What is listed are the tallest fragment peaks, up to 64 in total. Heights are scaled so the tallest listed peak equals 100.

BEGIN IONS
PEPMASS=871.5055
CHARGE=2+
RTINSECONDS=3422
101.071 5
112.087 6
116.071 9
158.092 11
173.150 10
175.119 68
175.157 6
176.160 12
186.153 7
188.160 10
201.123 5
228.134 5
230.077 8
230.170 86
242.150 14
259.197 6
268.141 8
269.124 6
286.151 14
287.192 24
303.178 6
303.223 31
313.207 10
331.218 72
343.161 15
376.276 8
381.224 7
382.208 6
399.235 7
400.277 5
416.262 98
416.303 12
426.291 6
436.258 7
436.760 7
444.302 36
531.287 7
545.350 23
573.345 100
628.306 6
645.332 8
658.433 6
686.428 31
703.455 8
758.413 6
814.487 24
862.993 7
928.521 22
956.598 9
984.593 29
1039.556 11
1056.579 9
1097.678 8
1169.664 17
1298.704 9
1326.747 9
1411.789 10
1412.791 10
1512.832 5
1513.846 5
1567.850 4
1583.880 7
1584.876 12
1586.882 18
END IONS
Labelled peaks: [(175.119, "y1"), (303.178, "y2"), (416.262, "y3"), (531.287, "y4"), (645.332, "y5"), (758.413, "y6"), (436.258, "y7²⁺"), (928.521, "y8"), (1056.579, "y9"), (1169.664, "y10"), (1298.704, "y11"), (1411.789, "y12"), (331.218, "b1"), (444.302, "b2"), (573.345, "b3"), (686.428, "b4"), (814.487, "b5"), (984.593, "b7"), (1097.678, "b8"), (1326.747, "b10"), (158.092, "y1-NH3"), (286.151, "y2-NH3"), (399.235, "y3-NH3"), (628.306, "y5-NH3"), (1039.556, "y9-NH3"), (426.291, "b2-H2O"), (303.223, "a1"), (416.303, "a2"), (545.350, "a3"), (658.433, "a4"), (956.598, "a7"), (862.993, "p-NH3²⁺"), (228.134, "internal IN"), (230.077, "internal ND"), (242.150, "internal LQ"), (343.161, "internal IND"), (101.071, "Imm-Q"), (112.087, "Imm-R-NH3"), (230.170, "cleaved tag"), (436.760, "y7²⁺ iso1"), (1412.791, "y12 iso1")]
Assignment: (+229.16)-TLELQGLINDLQR
Probability correct: 0.99
Chemical formula: C73[13C]4H133N20[15N]O24
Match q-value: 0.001
Protein's organism: Mus musculus
Observed mass: 1740.996 Da

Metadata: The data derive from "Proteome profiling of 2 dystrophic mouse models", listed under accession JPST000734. organism=Mus musculus. Recorded for this sample: strain: C57BL/6 background; material: tibialis anterior muscle; health: mixed: healthy and Duchenne muscular dystrophy models; time: 80 weeks of age; multiplexed genotypes: wild type, mdx, mdx52 (3 mice each); fraction: IEF fraction 36. The sample was digested using trypsin. Tandem mass spectra were obtained on Q Exactive by means of HCD fragmentation.